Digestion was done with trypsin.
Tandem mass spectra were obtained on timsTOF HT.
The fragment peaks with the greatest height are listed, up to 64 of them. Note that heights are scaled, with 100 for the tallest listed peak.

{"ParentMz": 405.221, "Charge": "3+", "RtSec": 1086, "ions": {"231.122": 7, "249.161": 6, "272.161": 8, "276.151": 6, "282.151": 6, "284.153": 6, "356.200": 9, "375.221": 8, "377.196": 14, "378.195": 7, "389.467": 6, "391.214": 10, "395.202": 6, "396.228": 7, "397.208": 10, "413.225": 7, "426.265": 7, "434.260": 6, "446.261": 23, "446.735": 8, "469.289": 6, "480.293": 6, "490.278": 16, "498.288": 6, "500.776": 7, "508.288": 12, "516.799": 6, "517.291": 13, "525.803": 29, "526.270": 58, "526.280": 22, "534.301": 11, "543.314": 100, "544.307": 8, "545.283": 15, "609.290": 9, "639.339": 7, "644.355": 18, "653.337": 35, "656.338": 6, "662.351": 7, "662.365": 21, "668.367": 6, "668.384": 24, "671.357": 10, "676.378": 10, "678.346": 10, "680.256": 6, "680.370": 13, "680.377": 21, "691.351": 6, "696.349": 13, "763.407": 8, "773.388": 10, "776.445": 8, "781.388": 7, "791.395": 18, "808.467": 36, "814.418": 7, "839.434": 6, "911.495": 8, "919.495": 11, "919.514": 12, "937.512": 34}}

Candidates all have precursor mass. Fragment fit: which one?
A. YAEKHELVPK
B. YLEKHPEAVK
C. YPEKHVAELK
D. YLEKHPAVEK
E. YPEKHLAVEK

Answer: D
Matched b and y ions: 2 for A, 9 for B, 1 for C, 12 for D and 5 for E.

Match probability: 90%
Assignments: 543.314 -> y5 | 808.467 -> y7 | 653.337 -> b5-H2O | 937.512 -> y8 | 525.803 -> y9++ | 446.261 -> y4 | 526.280 -> y5-NH3 | 662.365 -> y6-H2O | 377.196 -> internal EKH-H2O | 680.370 -> y6 | 517.291 -> y9-NH3++ | 508.288 -> internal LEKH | 919.495 -> y8-H2O | 534.301 -> b4 | 397.208 -> internal PAVE | 671.357 -> b5 | 375.221 -> y3 | 272.161 -> y5++ | 396.228 -> y7-NH3++ | 276.151 -> y2 | 249.161 -> a2 | 839.434 -> b7 | 395.202 -> internal EKH | 516.799 -> y9-H2O++